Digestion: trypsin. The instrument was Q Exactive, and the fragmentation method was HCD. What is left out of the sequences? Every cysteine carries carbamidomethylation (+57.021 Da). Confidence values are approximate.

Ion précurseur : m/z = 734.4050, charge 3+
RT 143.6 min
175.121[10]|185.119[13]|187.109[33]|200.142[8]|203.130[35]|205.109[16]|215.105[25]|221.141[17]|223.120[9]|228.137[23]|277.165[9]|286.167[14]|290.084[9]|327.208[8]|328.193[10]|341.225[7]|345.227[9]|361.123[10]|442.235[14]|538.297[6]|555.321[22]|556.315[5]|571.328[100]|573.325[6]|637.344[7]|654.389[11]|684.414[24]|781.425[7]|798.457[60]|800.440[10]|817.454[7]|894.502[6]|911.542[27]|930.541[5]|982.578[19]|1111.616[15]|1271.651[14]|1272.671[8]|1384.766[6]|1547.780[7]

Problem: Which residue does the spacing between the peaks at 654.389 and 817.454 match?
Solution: Here the gap is 163.065, a match for tyrosine (Y) with its residue mass of 163.063.

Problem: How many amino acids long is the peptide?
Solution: 19 residues in total.

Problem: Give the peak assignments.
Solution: 175.121 [y1+ +R] | 345.227 [y3+ +VA] | 571.328 [y5+ +PE] | 286.167 [y5++] | 684.414 [y6+ +L] | 798.457 [y7+ +N] | 911.542 [y8+ +L] | 982.578 [y9+ +A] | 1111.616 [y10+ +E] | 556.315 [y10++] | 1271.651 [y11+ +C] | 215.105 [b2+ +DV] | 328.193 [b3+ +L] | 442.235 [b4+ +N] | 555.321 [b5+ +L] | 654.389 [b6+ +V] | 817.454 [b7+ +Y] | 930.541 [b8+ +L] | 277.165 [y5-H2O++] | 781.425 [y7-NH3+] | 538.297 [b5-NH3+] | 187.109 [a2+] | 200.142 [int(LN-CO)] | 228.137 [int(LN)] | 290.084 [int(CE)] | 327.208 [int(VLN)] | 341.225 [int(LNL)] | 361.123 [int(CEA)]

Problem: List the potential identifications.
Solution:
* DVLNLVYLCEALNLPEVAR - 99%

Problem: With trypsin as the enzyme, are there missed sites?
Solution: No.

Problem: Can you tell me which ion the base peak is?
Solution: The annotation at m/z 571.328 is y5+, which stands for the last 5 residues (PEVAR), charge 1+.

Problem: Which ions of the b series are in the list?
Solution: b2, b3, b4, b5, b6, b7 and b8.